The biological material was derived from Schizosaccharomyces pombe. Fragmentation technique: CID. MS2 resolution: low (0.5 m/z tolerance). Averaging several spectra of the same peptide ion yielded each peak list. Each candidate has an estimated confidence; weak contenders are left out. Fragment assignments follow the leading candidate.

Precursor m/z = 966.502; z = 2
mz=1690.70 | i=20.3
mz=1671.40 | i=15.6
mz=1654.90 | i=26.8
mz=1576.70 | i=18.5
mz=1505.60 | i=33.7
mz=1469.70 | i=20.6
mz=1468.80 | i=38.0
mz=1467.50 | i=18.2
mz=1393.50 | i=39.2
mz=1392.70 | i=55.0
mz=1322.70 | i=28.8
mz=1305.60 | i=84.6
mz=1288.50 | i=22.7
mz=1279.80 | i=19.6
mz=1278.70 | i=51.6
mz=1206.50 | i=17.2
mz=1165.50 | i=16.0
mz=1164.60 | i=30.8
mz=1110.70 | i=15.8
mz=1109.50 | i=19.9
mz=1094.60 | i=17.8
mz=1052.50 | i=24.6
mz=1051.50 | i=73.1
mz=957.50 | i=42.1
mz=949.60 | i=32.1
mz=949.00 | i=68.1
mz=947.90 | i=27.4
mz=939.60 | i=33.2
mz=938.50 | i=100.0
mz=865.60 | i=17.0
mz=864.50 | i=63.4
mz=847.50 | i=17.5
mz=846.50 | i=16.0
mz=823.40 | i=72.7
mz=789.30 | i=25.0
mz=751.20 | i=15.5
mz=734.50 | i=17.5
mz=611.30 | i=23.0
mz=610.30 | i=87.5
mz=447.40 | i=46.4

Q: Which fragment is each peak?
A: y3 +WNK 447.40, y4 +Y 610.30, y6 +NV 823.40, y7 +D 938.50, y8 +L 1051.50, y9 +L 1164.60, y10 +N 1278.70, y11 +N 1392.70, y12 +L 1505.60, y13 +A 1576.70, y13++ 789.30, y14 +N 1690.70, b10 1109.50, b12 +NV 1322.70, b8-NH3 864.50, b14-NH3 1654.90, precursor-H2O++ 957.50, y4 13C 611.30, b8-NH3 13C 865.60, y7 13C 939.60, y8 13C 1052.50, b10 13C 1110.70, y9 13C 1165.50, y10 13C 1279.80, y11 13C 1393.50

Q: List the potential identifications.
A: QLNALNNLLDNVYWNK
Confidence in the match: 0.99

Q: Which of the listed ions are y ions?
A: y3, y4, y6, y7, y8, y9, y10, y11, y12, y13 and y14.